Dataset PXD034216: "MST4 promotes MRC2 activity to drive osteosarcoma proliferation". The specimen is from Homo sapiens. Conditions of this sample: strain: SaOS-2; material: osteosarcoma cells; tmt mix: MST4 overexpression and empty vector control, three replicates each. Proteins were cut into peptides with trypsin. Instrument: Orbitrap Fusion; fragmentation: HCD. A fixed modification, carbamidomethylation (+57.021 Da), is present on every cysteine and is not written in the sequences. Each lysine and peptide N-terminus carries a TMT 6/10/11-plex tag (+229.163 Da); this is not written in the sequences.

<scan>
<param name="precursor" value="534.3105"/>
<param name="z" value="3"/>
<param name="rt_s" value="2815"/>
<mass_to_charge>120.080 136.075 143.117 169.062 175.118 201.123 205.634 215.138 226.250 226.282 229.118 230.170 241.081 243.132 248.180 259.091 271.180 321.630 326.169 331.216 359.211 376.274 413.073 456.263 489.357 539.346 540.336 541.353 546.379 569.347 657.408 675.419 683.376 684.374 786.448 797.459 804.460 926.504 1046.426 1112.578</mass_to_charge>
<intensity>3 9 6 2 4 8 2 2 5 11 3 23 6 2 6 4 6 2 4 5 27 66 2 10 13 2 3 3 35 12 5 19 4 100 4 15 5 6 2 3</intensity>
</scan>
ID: EPIDIEEGIK, probability 99%
PTMs: only the fixed ones
Molecular formula: C66[13C]8H123N13[15N]2O23
Calculated mass: 1599.9125 Da
Matched intensity: 85%
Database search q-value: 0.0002
Species: Homo sapiens
Precursor neutral mass: 1599.910 Da
Residues the ladder does not order: none
Fragment assignments: 201.123 [internal ID-CO], 215.138 [internal IE-CO], 229.118 [internal ID], 230.170 [cleaved tag], 241.081 [internal EE-H2O], 243.132 [internal IE], 259.091 [internal EE], 326.169 [internal PID], 331.216 [a1], 359.211 [b1], 376.274 [y1], 456.263 [b2], 489.357 [y2], 541.353 [a3], 546.379 [y3], 569.347 [b3], 657.408 [y4-H2O], 675.419 [y4], 684.374 [b4], 786.448 [y5-H2O], 797.459 [b5], 804.460 [y5], 926.504 [b6]